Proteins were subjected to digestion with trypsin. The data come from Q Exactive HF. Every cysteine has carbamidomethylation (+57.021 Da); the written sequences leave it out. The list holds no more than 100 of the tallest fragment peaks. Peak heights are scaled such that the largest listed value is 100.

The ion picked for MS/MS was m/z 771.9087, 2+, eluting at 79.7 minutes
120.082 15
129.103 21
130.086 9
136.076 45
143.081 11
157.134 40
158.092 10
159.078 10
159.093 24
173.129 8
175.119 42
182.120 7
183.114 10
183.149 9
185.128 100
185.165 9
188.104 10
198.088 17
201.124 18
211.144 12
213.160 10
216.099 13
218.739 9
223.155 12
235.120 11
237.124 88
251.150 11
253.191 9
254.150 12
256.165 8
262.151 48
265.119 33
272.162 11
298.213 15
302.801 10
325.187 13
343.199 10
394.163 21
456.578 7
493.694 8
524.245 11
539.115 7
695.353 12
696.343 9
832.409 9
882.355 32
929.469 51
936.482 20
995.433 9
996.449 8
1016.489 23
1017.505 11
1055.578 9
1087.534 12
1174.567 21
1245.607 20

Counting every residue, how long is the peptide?
Number of residues: 14.

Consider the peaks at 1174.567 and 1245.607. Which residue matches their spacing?
gap=71.040; residue=alanine (A); residue mass=71.037

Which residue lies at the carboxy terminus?
R (arginine).

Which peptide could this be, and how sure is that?
IALASASPHFMLER (firm)

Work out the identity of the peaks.
y1 (175.119); y5 (695.353); y6 (832.409); y7 (929.469); y8 (1016.489); y9 (1087.534); y10 (1174.567); y11 (1245.607); b2 (185.128); b3 (298.213); y1-NH3 (158.092); a2 (157.134); LAS-H2O internal (254.150); ALA internal (256.165); LAS internal (272.162); ALAS internal (343.199); immonium F (120.082)

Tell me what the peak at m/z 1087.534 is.
The identity of the m/z 1087.534 peak is y9: the last 9 residues (ASPHFMLER), charge 1+.

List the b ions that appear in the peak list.
b2 and b3.

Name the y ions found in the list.
y1, y5, y6, y7, y8, y9, y10 and y11.

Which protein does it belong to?
Phosphatase (PMI1021, B4ETJ3, Proteus mirabilis), residues 111 to 124.